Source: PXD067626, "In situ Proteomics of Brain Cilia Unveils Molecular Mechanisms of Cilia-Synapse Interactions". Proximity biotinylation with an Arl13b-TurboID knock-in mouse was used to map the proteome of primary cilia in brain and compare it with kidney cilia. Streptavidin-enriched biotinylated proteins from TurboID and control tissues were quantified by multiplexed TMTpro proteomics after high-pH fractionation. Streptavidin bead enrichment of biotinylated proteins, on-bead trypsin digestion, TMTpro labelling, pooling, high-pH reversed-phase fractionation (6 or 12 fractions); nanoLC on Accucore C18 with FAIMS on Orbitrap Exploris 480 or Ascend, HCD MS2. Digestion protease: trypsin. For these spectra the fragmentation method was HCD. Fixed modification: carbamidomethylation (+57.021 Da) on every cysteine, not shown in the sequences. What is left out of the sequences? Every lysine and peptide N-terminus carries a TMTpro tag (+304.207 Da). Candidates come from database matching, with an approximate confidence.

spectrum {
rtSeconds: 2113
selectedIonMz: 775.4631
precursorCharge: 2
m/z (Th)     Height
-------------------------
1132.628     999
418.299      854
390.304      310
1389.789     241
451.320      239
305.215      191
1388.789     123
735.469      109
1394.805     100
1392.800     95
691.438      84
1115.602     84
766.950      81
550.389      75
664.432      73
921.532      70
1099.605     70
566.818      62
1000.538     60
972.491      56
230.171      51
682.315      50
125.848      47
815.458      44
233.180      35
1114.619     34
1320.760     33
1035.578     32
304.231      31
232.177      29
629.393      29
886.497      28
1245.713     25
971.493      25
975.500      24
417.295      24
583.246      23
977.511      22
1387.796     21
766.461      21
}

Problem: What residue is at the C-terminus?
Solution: Lysine, i.e. K.

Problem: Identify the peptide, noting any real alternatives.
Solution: IPNGEANVK (secure)

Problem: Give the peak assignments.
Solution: y1 (451.320) | y2 (550.389) | y3 (664.432) | y4 (735.469) | y6 (921.532) | y7 (1035.578) | y8 (1132.628) | y8++ (566.818) | b1 (418.299) | b3 (629.393) | b5 (815.458) | b6 (886.497) | b7 (1000.538) | b8 (1099.605) | y8-H2O (1114.619) | y8-NH3 (1115.602) | a1 (390.304) | parent-H2O++ (766.461) | parent-NH3++ (766.950) | PNGEAN internal (583.246) | cleaved tag (305.215)

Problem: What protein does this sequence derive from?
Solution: Serine/threonine-protein kinase STK11 (Stk11, Q9WTK7), residues 88 to 96.

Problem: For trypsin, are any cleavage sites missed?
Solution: Missed cleavages: none.